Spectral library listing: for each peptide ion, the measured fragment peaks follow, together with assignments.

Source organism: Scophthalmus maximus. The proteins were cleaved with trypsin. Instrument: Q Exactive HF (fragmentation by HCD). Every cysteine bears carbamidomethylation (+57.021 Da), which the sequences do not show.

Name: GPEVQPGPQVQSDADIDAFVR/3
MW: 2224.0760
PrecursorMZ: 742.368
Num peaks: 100
110.071 12
115.086 6
117.102 5
120.080 14 immonium F
127.087 14 a2
129.102 7
136.076 11
147.113 5
155.081 22 b2
175.119 21 y1
183.113 5
187.073 4 DA internal
203.067 6 SD internal
219.080 7
221.128 4
226.119 11 QP internal
227.102 11 PE internal
228.133 15 VQ internal
229.119 9 EV internal
233.166 5
256.130 6 a3
266.115 7 b3-H2O
269.161 4
274.188 5 y2
283.141 5 QPG internal
284.124 64 b3
326.172 9 PEV internal
352.198 6 y6-NH3(2+)
355.197 27 a4
380.194 29
383.192 40 b4
386.213 10
389.131 5 SDAD internal
394.171 7
395.157 12
400.221 8
412.185 7
421.257 6 y3
451.269 6
466.232 8
479.262 21 PGPQV internal
483.257 12 a5
491.231 11
492.294 35 y4
493.240 10 b5-H2O
494.233 9
496.286 7
511.250 53 b5
590.296 12 b6-H2O
607.319 73 y5
609.793 11 y11-H2O(2+)
618.791 5 y11(2+)
665.327 12 b7
676.329 5
694.346 8
709.881 5
710.374 11
715.354 4
720.402 35 y6
735.373 5
736.043 6
736.364 8 p-H2O(3+)
737.022 4
780.884 17 y14(2+)
803.413 6
809.383 20
835.433 43 y7
838.909 6
848.921 8 y16-H2O(2+)
849.414 16 y16-NH3(2+)
857.924 100 y16(2+)
863.406 5
872.421 7 b9-H2O
880.420 6
890.432 29 b9
894.401 5
899.459 12
905.991 5
906.467 44 y8
912.946 11 y17-H2O(2+)
913.447 13 y17-NH3(2+)
922.457 5
937.444 5
944.473 4
965.435 12
972.478 4 b10-NH3
989.506 20 b10
995.453 13
1015.503 7
1021.494 38 y9
1064.519 5
1065.505 5
1090.510 6 y10-H2O
1108.525 82 y10
1117.560 8 b11
1218.587 8 y11-H2O
1219.568 15 y11-NH3
1220.556 7
1236.580 35 y11
1335.658 15 y12
Match confidence: confident, 99%